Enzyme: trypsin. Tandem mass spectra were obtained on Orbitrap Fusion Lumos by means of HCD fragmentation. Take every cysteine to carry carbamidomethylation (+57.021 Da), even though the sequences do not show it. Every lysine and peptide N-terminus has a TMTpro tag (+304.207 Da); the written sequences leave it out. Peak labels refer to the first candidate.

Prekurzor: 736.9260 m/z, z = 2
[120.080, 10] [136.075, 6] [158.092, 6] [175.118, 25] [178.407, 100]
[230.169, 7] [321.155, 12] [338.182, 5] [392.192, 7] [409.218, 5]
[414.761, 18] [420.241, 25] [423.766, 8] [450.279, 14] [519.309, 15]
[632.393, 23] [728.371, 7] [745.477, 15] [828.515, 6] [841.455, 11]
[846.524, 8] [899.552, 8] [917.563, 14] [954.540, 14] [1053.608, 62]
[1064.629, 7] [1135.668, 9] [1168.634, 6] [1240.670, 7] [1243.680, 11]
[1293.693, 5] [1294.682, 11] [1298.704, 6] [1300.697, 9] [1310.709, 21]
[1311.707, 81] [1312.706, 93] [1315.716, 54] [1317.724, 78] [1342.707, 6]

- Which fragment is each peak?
  y1 (175.118); y2 (338.182); y3 (409.218); y6 (728.371); y7 (841.455); y8 (954.540); y9 (1053.608); b1 (420.241); b2 (519.309); b3 (632.393); b4 (745.477); b5 (846.524); b6 (917.563); b7 (1064.629); b8 (1135.668); y1-NH3 (158.092); y2-NH3 (321.155); y3-NH3 (392.192); b5-H2O (828.515); b6-H2O (899.552); imm F (120.080); imm Y (136.075)

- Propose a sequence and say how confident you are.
  DVLLTAFAYR
Assignment confidence: 99%
Not ruled out: none close

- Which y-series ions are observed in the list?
  y1, y2, y3, y6, y7, y8 and y9.

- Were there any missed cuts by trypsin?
  Missed sites: 0.

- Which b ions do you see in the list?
  b1, b2, b3, b4, b5, b6, b7 and b8.